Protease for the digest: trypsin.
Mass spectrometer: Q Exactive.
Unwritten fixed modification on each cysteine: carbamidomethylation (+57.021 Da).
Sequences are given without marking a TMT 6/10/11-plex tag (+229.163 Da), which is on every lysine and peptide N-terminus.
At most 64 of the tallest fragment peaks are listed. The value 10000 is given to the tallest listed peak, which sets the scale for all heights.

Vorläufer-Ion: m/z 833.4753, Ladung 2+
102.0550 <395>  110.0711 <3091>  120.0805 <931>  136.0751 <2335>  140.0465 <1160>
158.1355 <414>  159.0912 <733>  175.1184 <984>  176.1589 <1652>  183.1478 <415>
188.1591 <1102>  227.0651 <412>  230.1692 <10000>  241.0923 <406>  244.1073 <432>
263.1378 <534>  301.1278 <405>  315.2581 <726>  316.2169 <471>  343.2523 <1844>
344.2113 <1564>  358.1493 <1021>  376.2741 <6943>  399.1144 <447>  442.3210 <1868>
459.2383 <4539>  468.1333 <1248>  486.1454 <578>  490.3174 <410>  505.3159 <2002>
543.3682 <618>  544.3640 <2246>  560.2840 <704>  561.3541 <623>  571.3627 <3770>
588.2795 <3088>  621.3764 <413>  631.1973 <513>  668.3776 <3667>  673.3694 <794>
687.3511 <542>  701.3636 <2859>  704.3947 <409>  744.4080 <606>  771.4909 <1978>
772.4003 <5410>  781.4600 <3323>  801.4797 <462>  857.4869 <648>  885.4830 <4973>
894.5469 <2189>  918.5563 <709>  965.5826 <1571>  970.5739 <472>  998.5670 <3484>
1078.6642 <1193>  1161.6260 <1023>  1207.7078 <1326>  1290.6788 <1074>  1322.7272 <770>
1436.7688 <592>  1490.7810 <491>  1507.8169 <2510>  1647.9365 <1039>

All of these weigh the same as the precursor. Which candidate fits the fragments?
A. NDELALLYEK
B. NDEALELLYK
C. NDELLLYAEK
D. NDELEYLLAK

Best fit: A

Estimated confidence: firm, 99%
Peaks accounted for:
376.2741  y1
505.3159  y2
668.3776  y3
781.4600  y4
894.5469  y5
965.5826  y6
1078.6642  y7
1207.7078  y8
1322.7272  y9
344.2113  b1
459.2383  b2
588.2795  b3
701.3636  b4
772.4003  b5
885.4830  b6
998.5670  b7
1161.6260  b8
1290.6788  b9
316.2169  a1
560.2840  a3
673.3694  a4
744.4080  a5
857.4869  a6
970.5739  a7
102.0550  E immonium
136.0751  Y immonium
230.1692  cleaved tag